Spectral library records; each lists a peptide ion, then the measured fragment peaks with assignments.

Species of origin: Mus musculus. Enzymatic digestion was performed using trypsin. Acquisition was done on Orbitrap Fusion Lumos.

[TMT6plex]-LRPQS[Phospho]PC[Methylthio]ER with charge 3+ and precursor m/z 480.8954
115.09 | 4
175.12 | 18 "y1"
230.17 | 8 "tag ion"
250.18 | 7 "b2²⁺"
298.71 | 7 "b3²⁺"
343.25 | 6 "b1"
348.74 | 14
362.74 | 11 "b4²⁺"
383.25 | 4
392.26 | 4
397.25 | 48 "b5-H3PO4²⁺"
406.25 | 6
421.58 | 4
436.89 | 5
442.23 | 6
448.24 | 79 "precursor-H3PO4³⁺"
453.16 | 5 "y3"
454.24 | 100
457.33 | 4
470.24 | 4
506.28 | 5
520.27 | 5 "b7-H3PO4²⁺"
529.28 | 6
533.18 | 4 "y4-NH3"
550.21 | 42 "y4"
570.80 | 6
579.80 | 6
584.79 | 8 "b8-H3PO4²⁺"
587.83 | 4
592.79 | 7
593.29 | 9
593.80 | 15
596.41 | 4 "b3"
601.79 | 5
602.80 | 6
619.23 | 6 "y5-H3PO4"
730.26 | 5
803.49 | 4
805.50 | 4
844.34 | 6 "y7-H3PO4"
Probability correct: 99%

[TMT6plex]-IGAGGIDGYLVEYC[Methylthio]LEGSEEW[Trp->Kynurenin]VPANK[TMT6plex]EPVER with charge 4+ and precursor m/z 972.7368
136.08 | 67 "imm(Y)"
175.12 | 12 "y1"
229.12 | 14 "internal ID"
230.17 | 13 "tag ion"
343.25 | 7 "b1"
349.72 | 7
435.75 | 12
471.31 | 7 "b3"
500.28 | 32 "y4"
517.28 | 26
573.82 | 21
585.36 | 25 "b5"
623.36 | 15
634.86 | 81 "y9²⁺"
684.40 | 10 "y10²⁺"
698.44 | 18 "b6"
769.44 | 10 "internal PANK[TMT6plex]E"
779.43 | 7 "y11²⁺"
779.93 | 8 "y11²⁺ iso1"
813.47 | 32 "b7"
843.95 | 10 "y12²⁺"
870.49 | 87 "b8"
908.48 | 9 "y13²⁺"
951.99 | 8 "y14²⁺"
952.49 | 14 "y14²⁺ iso1"
980.50 | 41 "y15²⁺"
1005.56 | 23 "a9"
1033.55 | 100 "b9"
1036.52 | 7
1045.02 | 15 "y16²⁺"
1045.52 | 23 "y16²⁺ iso1"
1101.57 | 10 "y17²⁺"
1102.07 | 15 "y17²⁺ iso1"
1146.64 | 51 "b10"
1176.06 | 11 "y18²⁺"
1245.70 | 12 "b11"
1258.10 | 8
1268.72 | 51 "y9"
1322.62 | 9
1374.75 | 13 "b12"
Probability correct: 90%